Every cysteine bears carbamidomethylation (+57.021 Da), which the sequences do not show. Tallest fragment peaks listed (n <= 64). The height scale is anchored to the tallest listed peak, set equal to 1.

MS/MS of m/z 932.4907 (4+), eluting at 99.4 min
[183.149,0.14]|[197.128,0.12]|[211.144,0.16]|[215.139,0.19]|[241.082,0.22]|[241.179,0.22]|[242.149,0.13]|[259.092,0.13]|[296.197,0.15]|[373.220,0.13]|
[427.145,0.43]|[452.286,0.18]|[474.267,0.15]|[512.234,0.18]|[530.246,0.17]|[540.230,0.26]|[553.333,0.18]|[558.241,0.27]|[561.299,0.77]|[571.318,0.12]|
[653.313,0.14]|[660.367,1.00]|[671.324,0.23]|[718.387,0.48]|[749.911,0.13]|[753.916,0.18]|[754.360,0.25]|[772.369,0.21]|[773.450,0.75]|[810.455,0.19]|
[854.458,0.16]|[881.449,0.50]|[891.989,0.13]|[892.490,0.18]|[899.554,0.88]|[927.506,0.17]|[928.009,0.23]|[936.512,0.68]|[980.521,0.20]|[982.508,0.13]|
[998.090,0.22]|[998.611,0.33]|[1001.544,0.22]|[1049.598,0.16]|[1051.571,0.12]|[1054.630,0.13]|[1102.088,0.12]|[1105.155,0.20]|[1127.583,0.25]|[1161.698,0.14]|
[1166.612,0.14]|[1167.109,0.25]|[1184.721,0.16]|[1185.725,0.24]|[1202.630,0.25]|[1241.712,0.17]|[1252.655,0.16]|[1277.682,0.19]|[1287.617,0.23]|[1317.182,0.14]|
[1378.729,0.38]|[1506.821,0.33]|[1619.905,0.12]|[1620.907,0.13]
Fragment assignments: y_3 at 373.220, y_4 at 474.267, y_5 at 561.299, y_6 at 660.367, y_7 at 773.450, y_8 at 936.512, y_9 at 1049.598, y_11 at 1277.682, y_12 at 1378.729, y_13 at 1506.821, y_13++ at 753.916, y_14 at 1619.905, y_14++ at 810.455, y_15++ at 891.989, y_16++ at 927.506, y_18++ at 1051.571, y_19++ at 1102.088, y_20++ at 1166.612, y_22++ at 1252.655, b_2 at 259.092, b_5 at 558.241, b_6 at 671.324, b_7 at 772.369, b_9 at 982.508, b_2-H2O at 241.082, b_4-H2O at 427.145, b_5-H2O at 540.230, b_6-H2O at 653.313, b_7-H2O at 754.360, a_5 at 530.246, internal PI-CO at 183.149, internal IT-H2O at 197.128, internal PI at 211.144, internal IT at 215.139, internal LQ at 242.149, internal PILQ at 452.286, internal PILQT at 553.333, y_15++ M+1 at 892.490, y_16++ M+1 at 928.009, y_20++ M+1 at 1167.109, y_14 M+1 at 1620.907
Call: EEEGLITPILQTAETTFAYIKTNNLYIVSTTPR
Est. probability: 99%
Chemical formula: C168H268N40O55; Monoisotopic mass: 3725.9404 Da; From protein: Adaptor protein complex 1, mu subunit (AP-1mu, O62531); Observed mass: 3725.934 Da

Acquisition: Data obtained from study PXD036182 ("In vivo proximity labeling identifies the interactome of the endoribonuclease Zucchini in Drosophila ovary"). The sample material stems from Drosophila melanogaster. The sample: material: ovary; genotype: transgenic Zucchini-TurboID; treatment: bait: Zucchini-TurboID; extract: streptavidin-enriched biotinylated peptides. Peptides were produced with trypsin as the protease. Acquired on Orbitrap Eclipse with HCD.